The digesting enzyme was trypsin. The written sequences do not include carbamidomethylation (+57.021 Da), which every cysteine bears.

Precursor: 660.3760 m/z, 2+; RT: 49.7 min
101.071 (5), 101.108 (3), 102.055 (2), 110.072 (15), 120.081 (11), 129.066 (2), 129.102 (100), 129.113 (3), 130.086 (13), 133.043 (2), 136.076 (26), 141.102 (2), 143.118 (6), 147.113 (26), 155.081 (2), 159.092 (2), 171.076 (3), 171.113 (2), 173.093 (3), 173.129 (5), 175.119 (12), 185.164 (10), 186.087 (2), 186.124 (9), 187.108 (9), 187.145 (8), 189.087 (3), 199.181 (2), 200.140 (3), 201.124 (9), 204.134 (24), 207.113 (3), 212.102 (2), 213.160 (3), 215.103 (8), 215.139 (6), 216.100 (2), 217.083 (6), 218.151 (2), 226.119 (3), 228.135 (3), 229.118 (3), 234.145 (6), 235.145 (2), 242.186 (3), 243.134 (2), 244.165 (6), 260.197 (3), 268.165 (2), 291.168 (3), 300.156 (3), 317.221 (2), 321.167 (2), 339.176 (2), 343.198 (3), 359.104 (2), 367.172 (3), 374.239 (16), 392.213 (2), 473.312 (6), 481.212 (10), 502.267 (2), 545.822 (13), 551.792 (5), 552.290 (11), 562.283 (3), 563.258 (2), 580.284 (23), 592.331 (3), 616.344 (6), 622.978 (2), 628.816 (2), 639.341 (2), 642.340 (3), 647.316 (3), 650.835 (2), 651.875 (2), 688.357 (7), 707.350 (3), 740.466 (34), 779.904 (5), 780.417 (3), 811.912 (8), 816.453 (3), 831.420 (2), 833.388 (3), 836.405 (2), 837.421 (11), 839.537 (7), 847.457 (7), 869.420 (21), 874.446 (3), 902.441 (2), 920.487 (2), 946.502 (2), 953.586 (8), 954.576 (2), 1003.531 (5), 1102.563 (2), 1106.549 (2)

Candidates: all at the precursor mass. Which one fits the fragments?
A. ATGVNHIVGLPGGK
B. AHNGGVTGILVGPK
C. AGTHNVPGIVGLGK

Select C (AGTHNVPGIVGLGK).

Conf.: almost certain, 99%
Annotated peaks:
147.11: y1
204.13: y2
317.22: y3
374.24: y4
473.31: y5
740.47: y8
839.54: y9
953.59: y10
545.82: y11^2
129.07: b2
367.17: b4
481.21: b5
580.28: b6
339.18: b7^2
946.50: b10
1003.53: b11
502.27: b11^2
129.10: y1-H2O
130.09: y1-NH3
186.12: y2-H2O
187.11: y2-NH3
616.34: y13-NH3^2
212.10: b3-H2O
563.26: b6-NH3
101.07: a2
552.29: a6
228.14: int GLG
268.17: int PGI
101.11: immonium K
110.07: immonium H